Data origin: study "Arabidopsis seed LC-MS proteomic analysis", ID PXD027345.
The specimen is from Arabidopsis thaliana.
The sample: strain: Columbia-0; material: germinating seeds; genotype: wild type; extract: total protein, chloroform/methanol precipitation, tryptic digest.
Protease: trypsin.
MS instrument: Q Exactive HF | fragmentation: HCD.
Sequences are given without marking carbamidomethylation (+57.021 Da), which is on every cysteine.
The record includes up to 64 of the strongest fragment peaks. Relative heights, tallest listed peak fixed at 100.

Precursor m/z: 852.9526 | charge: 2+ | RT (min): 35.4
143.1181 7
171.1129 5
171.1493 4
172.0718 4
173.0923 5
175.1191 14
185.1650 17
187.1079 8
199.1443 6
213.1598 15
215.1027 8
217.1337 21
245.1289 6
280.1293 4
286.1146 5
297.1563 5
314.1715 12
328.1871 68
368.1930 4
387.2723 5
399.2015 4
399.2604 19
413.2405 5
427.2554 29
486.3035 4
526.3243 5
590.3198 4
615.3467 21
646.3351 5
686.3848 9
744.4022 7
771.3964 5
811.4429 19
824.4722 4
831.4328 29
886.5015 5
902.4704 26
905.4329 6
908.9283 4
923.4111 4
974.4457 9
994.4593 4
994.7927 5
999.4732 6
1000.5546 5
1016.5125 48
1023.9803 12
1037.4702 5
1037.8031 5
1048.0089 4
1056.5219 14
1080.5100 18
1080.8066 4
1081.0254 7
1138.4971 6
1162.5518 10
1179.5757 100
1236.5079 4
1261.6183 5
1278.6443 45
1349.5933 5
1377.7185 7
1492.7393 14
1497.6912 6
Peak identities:
| m/z | ion |
|---|---|
| 171.1493 | int. VV-CO |
| 175.1191 | y1+ |
| 185.1650 | a2+ |
| 187.1079 | int. DV-CO |
| 199.1443 | int. VV |
| 213.1598 | b2+ |
| 215.1027 | int. DV |
| 314.1715 | int. DVV |
| 328.1871 | b3+ |
| 387.2723 | y3+ |
| 399.2604 | a4+ |
| 427.2554 | b4+ |
| 526.3243 | b5+ |
| 744.4022 | y6+ |
| 831.4328 | y7+ |
| 902.4704 | y8+ |
| 1016.5125 | y9+ |
| 1162.5518 | y10-NH3+ |
| 1179.5757 | y10+ |
| 1261.6183 | y11-NH3+ |
| 1278.6443 | y11+ |
| 1377.7185 | y12+ |
| 1492.7393 | y13+ |
Putative peptide: VLDVVYNASNNELVR (prob. 0.99)
Formula: C74H121N21O25
Precursor mass error: +3.8 ppm
Explained intensity: 64%
Cleavages seen: 10 of 14
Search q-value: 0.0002
From protein: Small ribosomal subunit protein eS8z (RPS8A, Q93VG5)
Protein's organism: Arabidopsis thaliana
Measured neutral mass: 1703.891 Da
Residues the ladder does not order: V1-L2, N10-E12, L13-V14